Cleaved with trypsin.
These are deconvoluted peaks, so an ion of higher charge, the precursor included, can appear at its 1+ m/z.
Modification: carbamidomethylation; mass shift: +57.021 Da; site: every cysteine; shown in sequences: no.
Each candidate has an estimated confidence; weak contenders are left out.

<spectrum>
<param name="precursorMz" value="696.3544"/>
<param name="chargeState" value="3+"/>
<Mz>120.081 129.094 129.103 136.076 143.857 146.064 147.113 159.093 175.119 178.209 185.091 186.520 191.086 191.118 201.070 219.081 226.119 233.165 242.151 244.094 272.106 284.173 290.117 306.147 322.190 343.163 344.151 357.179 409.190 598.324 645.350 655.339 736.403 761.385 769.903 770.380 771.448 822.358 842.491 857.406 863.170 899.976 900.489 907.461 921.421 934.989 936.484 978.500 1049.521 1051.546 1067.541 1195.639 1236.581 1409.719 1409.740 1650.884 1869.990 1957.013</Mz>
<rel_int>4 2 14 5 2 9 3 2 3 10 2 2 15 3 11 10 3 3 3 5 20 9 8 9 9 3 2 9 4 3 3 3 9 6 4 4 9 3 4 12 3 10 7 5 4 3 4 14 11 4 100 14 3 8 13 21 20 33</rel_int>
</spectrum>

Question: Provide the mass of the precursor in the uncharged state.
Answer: Result 2086.041 Da; calc: (m/z − 1.00728) × 3.

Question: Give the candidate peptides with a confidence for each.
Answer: MSAFLQDVKPLSDEELHK
Confidence: near certain

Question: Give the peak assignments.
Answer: 120.081 is immonium F | 129.103 is y1-H2O | 147.113 is y1 | 191.086 is a2 | 201.070 is b2-H2O | 219.081 is b2 | 242.151 is internal LQ | 244.094 is internal QD | 272.106 is b3-H2O | 284.173 is y2 | 290.117 is b3 | 306.147 is internal SAF | 343.163 is internal QDV | 357.179 is internal LQD | 598.324 is y10²⁺ | 655.339 is y5 | 770.380 is y6 | 857.406 is y7 | 934.989 is y16²⁺ | 978.500 is y17²⁺ | 1049.521 is y9-H2O | 1067.541 is y9 | 1195.639 is y10 | 1409.719 is y12 | 1650.884 is y14

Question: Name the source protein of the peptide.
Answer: Serrate RNA effector molecule homolog (LOC113496972, A0A7E5VVN6, Trichoplusia ni), residues 695 to 712.

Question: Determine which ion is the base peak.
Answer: The m/z 1067.541 peak is y9, meaning the last 9 residues (PLSDEELHK), charge 1+.

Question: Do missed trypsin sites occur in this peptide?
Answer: No missed sites.